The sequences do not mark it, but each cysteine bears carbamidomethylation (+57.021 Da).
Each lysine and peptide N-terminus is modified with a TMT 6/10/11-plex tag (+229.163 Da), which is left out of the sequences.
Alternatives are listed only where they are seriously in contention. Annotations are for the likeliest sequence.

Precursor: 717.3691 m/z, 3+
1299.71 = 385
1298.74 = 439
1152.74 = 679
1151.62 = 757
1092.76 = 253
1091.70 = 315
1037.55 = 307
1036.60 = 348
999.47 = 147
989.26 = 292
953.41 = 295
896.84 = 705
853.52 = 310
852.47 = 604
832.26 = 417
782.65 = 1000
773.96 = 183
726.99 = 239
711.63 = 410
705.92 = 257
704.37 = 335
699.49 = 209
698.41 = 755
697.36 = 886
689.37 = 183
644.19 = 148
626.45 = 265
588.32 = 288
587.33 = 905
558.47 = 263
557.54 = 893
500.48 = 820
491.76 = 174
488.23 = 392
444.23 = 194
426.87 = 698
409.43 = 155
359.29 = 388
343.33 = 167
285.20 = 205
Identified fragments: 359.29 (y3 +LAR), 488.23 (y4 +E), 587.33 (y5 +V), 852.47 (y7 +HQ), 426.87 (y7 2+), 999.47 (y8 +F), 500.48 (y8 2+), 644.19 (y11 2+ +GDD), 444.23 (b2 +TL), 557.54 (b3 +L), 1036.60 (b7), 1151.62 (b8 +D), 1298.74 (b9 +F), 782.65 (b11 2+ +HQ), 832.26 (b12 2+ +V), 896.84 (b13 2+ +E), 953.41 (b14 2+ +L), 491.76 (y8-NH3 2+ or y8-H2O 2+), 711.63 (prec-H2O 3+), 558.47 (b3 isotope), 588.32 (y5 isotope), 853.52 (y7 isotope), 1152.74 (b8 isotope), 1299.71 (b9 isotope)
Peptide call: TLLCFGDDFHQVELAR
Confidence in the match: 99%
Close rivals: none
Monoisotopic mass: 2149.0829 Da | Share of listed intensity explained: 70% | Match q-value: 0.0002 | Source protein: Microtubule-associated protein (PAPYR_3485, A0ABQ8USV7) | Species: Paratrimastix pyriformis | Measured neutral mass: 2149.085 Da

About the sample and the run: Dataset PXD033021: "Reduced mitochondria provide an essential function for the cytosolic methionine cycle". Species: Paratrimastix pyriformis. Recorded for this sample: material: cells; tmt channels: differential centrifugation subcellular fractions (LOPIT). The digest was prepared with trypsin. The spectra come from Orbitrap Fusion, and fragmentation was by CID. Expect fragment mass errors of up to 0.5 m/z.